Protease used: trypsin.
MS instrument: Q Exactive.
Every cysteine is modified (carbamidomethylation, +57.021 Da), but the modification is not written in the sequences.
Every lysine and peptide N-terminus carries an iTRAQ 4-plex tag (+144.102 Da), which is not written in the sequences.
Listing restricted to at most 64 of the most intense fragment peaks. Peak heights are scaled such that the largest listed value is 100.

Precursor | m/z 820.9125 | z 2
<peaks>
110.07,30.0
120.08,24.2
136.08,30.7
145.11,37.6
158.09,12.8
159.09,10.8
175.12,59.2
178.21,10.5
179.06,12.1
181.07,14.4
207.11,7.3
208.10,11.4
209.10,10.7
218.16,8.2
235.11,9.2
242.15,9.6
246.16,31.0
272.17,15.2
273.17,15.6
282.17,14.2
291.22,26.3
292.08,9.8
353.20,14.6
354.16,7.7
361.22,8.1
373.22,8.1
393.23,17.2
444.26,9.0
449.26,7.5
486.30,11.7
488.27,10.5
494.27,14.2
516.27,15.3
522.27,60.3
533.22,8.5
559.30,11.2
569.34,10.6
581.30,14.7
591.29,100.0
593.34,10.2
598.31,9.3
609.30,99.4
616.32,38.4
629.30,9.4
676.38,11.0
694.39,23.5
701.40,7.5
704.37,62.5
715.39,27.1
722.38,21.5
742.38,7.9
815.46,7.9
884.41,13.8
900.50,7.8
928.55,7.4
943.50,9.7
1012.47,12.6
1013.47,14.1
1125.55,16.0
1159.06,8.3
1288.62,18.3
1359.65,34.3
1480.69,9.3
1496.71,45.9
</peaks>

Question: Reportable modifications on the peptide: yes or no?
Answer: The answer is no.

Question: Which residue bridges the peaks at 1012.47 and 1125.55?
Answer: A gap of 113.08 fits leucine or isoleucine (L/I), residue mass 113.08.

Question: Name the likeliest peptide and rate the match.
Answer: HAYLQCMLASFR
Reliability: 99%

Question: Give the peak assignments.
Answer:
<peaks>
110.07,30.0 H immonium
120.08,24.2 F immonium
136.08,30.7 Y immonium
145.11,37.6 tag ion
158.09,12.8 y(1)-NH3
159.09,10.8 n/a
175.12,59.2 y(1)
178.21,10.5 n/a
179.06,12.1 n/a
181.07,14.4 n/a
207.11,7.3 n/a
208.10,11.4 n/a
209.10,10.7 n/a
218.16,8.2 n/a
235.11,9.2 n/a
242.15,9.6 n/a
246.16,31.0 n/a
272.17,15.2 n/a
273.17,15.6 n/a
282.17,14.2 b(1)
291.22,26.3 n/a
292.08,9.8 n/a
353.20,14.6 b(2)
354.16,7.7 n/a
361.22,8.1 n/a
373.22,8.1 n/a
393.23,17.2 n/a
444.26,9.0 n/a
449.26,7.5 n/a
486.30,11.7 n/a
488.27,10.5 a(3)
494.27,14.2 n/a
516.27,15.3 b(3)
522.27,60.3 n/a
533.22,8.5 internal LQCM
559.30,11.2 n/a
569.34,10.6 n/a
581.30,14.7 n/a
591.29,100.0 n/a
593.34,10.2 y(5)
598.31,9.3 n/a
609.30,99.4 n/a
616.32,38.4 n/a
629.30,9.4 n/a
676.38,11.0 n/a
694.39,23.5 n/a
701.40,7.5 n/a
704.37,62.5 n/a
715.39,27.1 n/a
722.38,21.5 n/a
742.38,7.9 n/a
815.46,7.9 n/a
884.41,13.8 y(7)
900.50,7.8 n/a
928.55,7.4 n/a
943.50,9.7 n/a
1012.47,12.6 y(8)
1013.47,14.1 y(8) isotope
1125.55,16.0 y(9)
1159.06,8.3 n/a
1288.62,18.3 y(10)
1359.65,34.3 y(11)
1480.69,9.3 n/a
1496.71,45.9 n/a
</peaks>